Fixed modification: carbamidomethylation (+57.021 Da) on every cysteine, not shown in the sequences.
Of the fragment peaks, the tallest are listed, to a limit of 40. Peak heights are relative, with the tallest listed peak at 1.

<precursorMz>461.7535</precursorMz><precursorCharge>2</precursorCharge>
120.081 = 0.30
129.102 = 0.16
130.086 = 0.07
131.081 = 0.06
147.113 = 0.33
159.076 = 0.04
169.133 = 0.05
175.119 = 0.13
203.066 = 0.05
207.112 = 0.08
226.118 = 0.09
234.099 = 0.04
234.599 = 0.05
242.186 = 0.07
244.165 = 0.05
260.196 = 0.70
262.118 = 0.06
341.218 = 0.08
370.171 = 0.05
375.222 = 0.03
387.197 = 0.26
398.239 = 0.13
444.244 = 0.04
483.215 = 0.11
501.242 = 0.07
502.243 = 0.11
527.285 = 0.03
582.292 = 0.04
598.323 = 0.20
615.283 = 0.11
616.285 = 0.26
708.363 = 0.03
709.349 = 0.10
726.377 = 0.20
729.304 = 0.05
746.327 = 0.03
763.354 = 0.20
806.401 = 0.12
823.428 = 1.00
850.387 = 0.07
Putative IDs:
  VPQAEGPPK: 99%
Mods: none
Elemental formula: C41H67N11O13
Monoisotopic mass: 921.4920 Da
Share of listed intensity explained: 48%
Cleavages seen: 8 of 8
Measured neutral mass: 921.492 Da
Residues the ladder does not order: none
Identified fragments: 823.428 y8 | 147.113 y1 | 598.323 y6 | 726.377 y7 | 129.102 y1-H2O | 398.239 y4 | 806.401 y8-NH3 | 709.349 y7-NH3 | 226.118 PQ internal | 341.218 y3 | 130.086 y1-NH3 | 169.133 a2 | 244.165 y2 | 582.292 b6 | 708.363 y7-H2O | 527.285 y5

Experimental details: Cell line proteomes, deep-scale with peptide fractionation; LC-MS/MS on an Orbitrap Fusion Lumos; reanalysed with MaxQuant. For digestion, trypsin was used. The instrument in this experiment was Orbitrap Fusion Lumos.